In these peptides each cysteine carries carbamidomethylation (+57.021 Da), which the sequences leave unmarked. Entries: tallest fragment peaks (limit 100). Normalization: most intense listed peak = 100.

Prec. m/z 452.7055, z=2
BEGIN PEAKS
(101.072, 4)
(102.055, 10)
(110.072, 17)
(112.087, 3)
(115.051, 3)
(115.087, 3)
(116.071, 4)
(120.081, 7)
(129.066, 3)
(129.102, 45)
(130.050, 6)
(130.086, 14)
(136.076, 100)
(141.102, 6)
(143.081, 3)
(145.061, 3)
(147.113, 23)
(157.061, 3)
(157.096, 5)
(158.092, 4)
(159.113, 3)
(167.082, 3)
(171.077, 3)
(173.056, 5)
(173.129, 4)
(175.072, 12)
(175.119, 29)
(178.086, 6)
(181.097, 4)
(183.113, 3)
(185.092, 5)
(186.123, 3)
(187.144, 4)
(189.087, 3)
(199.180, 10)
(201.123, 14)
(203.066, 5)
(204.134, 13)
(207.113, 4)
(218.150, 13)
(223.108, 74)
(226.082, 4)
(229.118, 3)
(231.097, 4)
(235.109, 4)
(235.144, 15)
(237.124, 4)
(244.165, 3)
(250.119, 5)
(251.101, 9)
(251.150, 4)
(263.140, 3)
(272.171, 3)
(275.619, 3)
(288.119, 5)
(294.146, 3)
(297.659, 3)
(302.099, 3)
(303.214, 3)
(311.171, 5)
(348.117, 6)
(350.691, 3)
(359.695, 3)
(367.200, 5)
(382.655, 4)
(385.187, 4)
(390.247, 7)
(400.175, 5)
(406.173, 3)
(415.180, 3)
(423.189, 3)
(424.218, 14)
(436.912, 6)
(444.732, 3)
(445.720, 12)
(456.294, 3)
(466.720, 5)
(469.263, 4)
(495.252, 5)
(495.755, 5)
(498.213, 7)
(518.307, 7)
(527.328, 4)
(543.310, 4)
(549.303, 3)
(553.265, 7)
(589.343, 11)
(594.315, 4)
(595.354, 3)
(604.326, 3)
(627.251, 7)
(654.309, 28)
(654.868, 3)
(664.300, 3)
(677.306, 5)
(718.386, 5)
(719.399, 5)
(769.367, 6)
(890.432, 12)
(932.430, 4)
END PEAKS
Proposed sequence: SYTEGYGK
Conf.: 0.99
Alternatives: none found
Modifications: none | Elemental formula: C40H57N9O15 | Theoretical neutral mass: 903.3974 Da | Share of listed intensity explained: 44% | Cleavages seen: 6 of 7 | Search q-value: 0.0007 | Protein match: Neutral amino acid transporter 9 (Slc38a9, Q8BGD6) | Position in protein: 108-115 | Organism: Mus musculus | Precursor neutral mass: 903.396 Da | Order taken from the database: S1-Y2
Identified fragments: 147.11 [y1], 204.13 [y2], 367.20 [y3], 424.22 [y4], 553.27 [y5], 654.31 [y6], 251.10 [b2], 129.10 [y1-H2O], 130.09 [y1-NH3], 186.12 [y2-H2O], 223.11 [a2], 288.12 [int TEG], 102.06 [immonium E], 136.08 [immonium Y]

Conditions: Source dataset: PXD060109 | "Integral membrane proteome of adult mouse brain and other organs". Sample source (organism): Mus musculus. Conditions of this sample: genotype: wild type; material: intestine; extract: integral membrane fraction (carbonate-extracted); time: adult. Cleaved with trypsin.